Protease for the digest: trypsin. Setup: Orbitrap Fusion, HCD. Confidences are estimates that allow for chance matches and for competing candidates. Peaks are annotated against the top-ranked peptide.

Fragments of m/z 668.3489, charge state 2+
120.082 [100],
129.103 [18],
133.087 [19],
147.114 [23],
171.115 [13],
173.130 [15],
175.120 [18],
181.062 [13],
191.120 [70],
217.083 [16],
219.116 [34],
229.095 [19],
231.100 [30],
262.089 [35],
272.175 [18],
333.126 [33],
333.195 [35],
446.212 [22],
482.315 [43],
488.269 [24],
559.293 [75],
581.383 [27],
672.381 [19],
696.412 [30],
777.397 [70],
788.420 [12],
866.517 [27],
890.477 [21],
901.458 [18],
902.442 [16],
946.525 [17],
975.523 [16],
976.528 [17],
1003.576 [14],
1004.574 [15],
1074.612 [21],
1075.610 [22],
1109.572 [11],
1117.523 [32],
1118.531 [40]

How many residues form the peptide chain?
Number of residues: 11.

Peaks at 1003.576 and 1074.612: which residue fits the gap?
The difference is 71.036, which corresponds to alanine (A), residue mass 71.037.

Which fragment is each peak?
175.120  y1 +R
777.397  y6
890.477  y7 +L
1003.576  y8 +L
1074.612  y9 +A
262.089  b2 +NM[+15.9949]
333.126  b3 +A
446.212  b4 +L
559.293  b5 +L
120.082  F immonium
1004.574  y8 iso1
1075.610  y9 iso1

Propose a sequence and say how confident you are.
NM[+15.9949]ALLPFTQER
Est. probability: 0.99
Runners-up: none close

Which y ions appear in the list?
y1, y6, y7, y8 and y9.

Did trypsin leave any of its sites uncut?
It has none.

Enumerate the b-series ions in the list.
b2, b3, b4 and b5.